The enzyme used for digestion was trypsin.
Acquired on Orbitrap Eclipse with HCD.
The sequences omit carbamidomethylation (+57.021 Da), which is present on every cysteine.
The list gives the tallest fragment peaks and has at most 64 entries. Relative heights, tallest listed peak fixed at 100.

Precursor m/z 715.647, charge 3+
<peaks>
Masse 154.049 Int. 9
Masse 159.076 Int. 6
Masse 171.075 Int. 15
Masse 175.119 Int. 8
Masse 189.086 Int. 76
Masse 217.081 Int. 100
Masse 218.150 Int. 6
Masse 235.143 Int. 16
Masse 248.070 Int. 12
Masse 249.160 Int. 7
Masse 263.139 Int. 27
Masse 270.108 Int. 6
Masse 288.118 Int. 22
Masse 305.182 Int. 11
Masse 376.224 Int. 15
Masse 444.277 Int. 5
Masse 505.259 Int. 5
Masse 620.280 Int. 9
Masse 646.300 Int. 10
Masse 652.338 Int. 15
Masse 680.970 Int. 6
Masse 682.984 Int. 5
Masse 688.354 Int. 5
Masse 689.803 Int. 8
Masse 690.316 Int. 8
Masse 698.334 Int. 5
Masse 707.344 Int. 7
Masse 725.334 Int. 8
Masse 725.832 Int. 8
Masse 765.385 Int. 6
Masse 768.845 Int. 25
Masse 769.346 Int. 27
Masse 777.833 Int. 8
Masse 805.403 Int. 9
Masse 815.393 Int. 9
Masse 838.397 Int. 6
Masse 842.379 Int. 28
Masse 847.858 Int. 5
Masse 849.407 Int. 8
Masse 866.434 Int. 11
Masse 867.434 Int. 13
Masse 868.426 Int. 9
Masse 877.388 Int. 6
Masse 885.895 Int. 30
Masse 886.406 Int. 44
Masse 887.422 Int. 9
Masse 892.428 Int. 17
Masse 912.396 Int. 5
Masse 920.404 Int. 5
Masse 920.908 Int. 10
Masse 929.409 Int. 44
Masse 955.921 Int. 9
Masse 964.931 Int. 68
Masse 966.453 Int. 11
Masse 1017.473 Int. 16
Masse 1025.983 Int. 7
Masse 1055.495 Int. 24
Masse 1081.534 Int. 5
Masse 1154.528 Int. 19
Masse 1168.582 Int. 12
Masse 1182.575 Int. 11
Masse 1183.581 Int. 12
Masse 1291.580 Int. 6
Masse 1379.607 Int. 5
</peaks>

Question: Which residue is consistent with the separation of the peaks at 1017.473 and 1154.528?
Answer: The difference is 137.055, which corresponds to histidine (H), residue mass 137.059.

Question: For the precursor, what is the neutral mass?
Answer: Multiplying (m/z − 1.00728) by 3 gives a neutral mass of 2143.919 Da.

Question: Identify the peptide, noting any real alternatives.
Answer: SEASSFSASHHMAYFEASAK, probability 0.99

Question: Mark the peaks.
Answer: 159.08 is int(AS), 189.09 is a2, 217.08 is b2, 218.15 is y2, 270.11 is b3-H2O, 288.12 is b3, 305.18 is y3, 376.22 is y4, 505.26 is y5, 646.30 is y11²⁺, 652.34 is y6, 689.80 is y12²⁺, 725.33 is y13²⁺, 725.83 is y13²⁺ M+1, 768.85 is y14²⁺, 769.35 is y14²⁺ M+1, 815.39 is y7, 842.38 is y15²⁺, 868.43 is y8-H2O, 877.39 is y16-NH3²⁺, 885.90 is y16²⁺, 920.40 is y17-H2O²⁺, 920.91 is y17-NH3²⁺, 929.41 is y17²⁺, 955.92 is y18-H2O²⁺, 964.93 is y18²⁺, 1017.47 is y9, 1154.53 is y10, 1291.58 is y11